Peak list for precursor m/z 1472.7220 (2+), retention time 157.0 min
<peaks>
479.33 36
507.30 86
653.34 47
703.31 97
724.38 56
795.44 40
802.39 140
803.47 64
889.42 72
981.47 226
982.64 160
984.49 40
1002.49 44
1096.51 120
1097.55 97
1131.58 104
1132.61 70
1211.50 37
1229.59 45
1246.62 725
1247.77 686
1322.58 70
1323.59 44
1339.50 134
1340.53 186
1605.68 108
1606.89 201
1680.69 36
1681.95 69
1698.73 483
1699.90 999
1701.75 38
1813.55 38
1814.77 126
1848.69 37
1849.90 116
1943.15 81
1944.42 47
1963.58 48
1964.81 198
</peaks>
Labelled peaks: 653.34: y_3, 724.38: y_4, 795.44: y_5, 981.47: y_6, 1096.51: y_7, 1211.50: y_8, 1339.50: y_9, 1698.73: y_12, 507.30: b_2, 703.31: b_4, 802.39: b_5, 889.42: b_6, 1002.49: b_7, 1131.58: b_8, 1246.62: b_9, 1605.68: b_12, 1848.69: b_14, 1322.58: y_9-NH3, 1680.69: y_12-H2O, 984.49: b_7-H2O, 1229.59: b_9-NH3, 479.33: a_2, 803.47: b_5 isotope, 982.64: y_6 isotope, 1097.55: y_7 isotope, 1132.61: b_8 isotope, 1247.77: b_9 isotope, 1323.59: y_9-NH3 isotope
Ranked matches:
* [TMT6plex]-NYPVVSIEDPFDQDDWAAW[Trp->Kynurenin]SK[TMT6plex]	85%
* something else	15%
Calculated monoisotopic mass: 2943.4332 Da
Matched intensity: 65%
Bonds covered: 14 of 20
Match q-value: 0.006
Organism: Mus musculus

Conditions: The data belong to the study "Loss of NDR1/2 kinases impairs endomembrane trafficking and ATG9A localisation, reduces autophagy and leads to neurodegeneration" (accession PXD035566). The sample is from Mus musculus. The study asks how loss of the kinases NDR1 and NDR2 in neurons affects brain proteostasis, endocytosis and autophagy. Hippocampi from five neuron-specific Ndr1/2 double knockout mice and five control littermates at postnatal day 20 were TMT 10-plex labelled and analysed for total proteome and phosphoproteome. Only two runs are deposited: one high-pH fraction of the total proteome acquired with two fragmentation methods. The sample: strain: C57BL/6J background; material: hippocampus; time: postnatal day 20; extract: total proteome (phospho-enrichment flow-through), high-pH reversed-phase fraction; tmt mix: 5 control and 5 Ndr1/2 double knockout hippocampi; fraction: high-pH fraction 4. The proteins underwent trypsin digestion. Fragmentation was carried out by CID, with Orbitrap Eclipse as the instrument. Fragment tolerance: 0.5 m/z.